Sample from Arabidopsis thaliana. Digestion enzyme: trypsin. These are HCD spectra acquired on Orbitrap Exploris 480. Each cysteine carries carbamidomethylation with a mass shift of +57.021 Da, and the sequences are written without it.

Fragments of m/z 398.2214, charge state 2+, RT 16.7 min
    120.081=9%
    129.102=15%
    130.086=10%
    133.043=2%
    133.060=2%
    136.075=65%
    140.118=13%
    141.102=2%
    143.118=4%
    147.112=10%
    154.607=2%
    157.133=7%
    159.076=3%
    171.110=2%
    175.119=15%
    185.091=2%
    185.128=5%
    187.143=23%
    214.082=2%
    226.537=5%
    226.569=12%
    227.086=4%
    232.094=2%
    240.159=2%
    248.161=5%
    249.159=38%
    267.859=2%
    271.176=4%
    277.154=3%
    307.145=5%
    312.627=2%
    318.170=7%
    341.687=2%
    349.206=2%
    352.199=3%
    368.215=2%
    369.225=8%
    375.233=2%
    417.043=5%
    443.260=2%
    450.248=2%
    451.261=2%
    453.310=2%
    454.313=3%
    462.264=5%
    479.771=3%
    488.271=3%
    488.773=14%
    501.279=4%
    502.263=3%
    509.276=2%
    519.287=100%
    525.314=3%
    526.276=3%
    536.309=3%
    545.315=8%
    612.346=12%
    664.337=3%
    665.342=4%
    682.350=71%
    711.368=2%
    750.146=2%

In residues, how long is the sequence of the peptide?
Its length is 7 residues.

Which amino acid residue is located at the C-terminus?
Arginine (R)

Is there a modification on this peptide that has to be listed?
None.

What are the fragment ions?
ion	m/z
imm(Y)	136.075
y1	175.119
int(GSS-H2O)	214.082
int(GSS)	232.094
a2	249.159
y2-NH3	271.176
b2	277.154
y3	375.233
y4	462.264
y5-H2O	501.279
y5-NH3	502.263
y5	519.287
y6-H2O	664.337
y6	682.350

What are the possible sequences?
IYGSSIR
Chance of being right: 0.95

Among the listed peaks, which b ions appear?
b2.

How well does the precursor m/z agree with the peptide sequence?
The m/z should be 398.2216 in theory, so the error is -0.5 ppm.

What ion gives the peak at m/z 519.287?
The ion observed at m/z 519.287 is y5. It represents the last 5 residues (GSSIR), charge 1+.

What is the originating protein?
Embryo-specific protein ATS3A (ATS3A, Q681K2), residues 131 to 137; it is shared, with other genes numbering 3.